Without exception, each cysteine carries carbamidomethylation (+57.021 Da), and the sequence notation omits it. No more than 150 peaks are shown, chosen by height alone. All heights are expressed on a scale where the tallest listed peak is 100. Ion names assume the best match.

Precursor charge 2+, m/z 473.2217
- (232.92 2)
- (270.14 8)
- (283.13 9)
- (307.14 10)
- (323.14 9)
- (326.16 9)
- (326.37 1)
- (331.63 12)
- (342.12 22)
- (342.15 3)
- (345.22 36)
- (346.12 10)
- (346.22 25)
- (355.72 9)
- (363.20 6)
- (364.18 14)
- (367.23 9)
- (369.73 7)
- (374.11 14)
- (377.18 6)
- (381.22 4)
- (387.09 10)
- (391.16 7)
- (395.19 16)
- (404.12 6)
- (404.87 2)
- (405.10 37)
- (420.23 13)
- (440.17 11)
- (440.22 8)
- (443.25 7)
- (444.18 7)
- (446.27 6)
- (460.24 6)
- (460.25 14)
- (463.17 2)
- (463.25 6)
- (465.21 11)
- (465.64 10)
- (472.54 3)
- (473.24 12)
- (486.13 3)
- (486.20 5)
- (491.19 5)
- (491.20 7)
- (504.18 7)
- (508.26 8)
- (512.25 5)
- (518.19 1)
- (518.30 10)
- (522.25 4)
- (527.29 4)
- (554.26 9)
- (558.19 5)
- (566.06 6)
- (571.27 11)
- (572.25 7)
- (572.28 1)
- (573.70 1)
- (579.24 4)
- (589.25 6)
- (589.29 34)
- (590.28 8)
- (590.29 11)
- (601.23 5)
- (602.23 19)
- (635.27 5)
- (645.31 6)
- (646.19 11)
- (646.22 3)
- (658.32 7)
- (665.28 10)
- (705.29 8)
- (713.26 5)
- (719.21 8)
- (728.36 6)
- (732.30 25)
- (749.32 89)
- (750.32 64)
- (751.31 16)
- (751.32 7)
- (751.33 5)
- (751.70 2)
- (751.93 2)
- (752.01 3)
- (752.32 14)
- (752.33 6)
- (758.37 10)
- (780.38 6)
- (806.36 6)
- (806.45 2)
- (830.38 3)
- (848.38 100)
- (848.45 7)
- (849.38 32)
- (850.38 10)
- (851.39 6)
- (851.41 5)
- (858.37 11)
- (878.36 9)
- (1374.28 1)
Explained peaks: 345.22 y3; 460.25 y4; 589.29 y5; 749.32 y6; 848.38 y7; 486.20 b4; 601.23 b5; 571.27 y5-H2O; 732.30 y6-NH3; 830.38 y7-H2O; 518.19 int(CEDI); 590.29 y5+i; 849.38 y7+i; 850.38 y7+2i; 851.39 y7+3i
First choice: PVCEDIGR (0.99)
Mods: only the fixed ones; Elemental formula: C38H64N12O14S; Precursor mass error: -10.3 ppm; Share of listed intensity explained: 34%; Bonds covered: 5 of 7; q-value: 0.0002; Observed mass: 944.429 Da; Specificity: one end was not made by the enzyme

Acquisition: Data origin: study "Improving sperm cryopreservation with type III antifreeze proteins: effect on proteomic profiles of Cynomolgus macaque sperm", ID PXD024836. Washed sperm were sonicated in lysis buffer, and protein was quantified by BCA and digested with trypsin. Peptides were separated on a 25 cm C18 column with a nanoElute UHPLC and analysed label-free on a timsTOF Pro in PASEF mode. Proteolysis: trypsin. The instrument used was timsTOF Pro.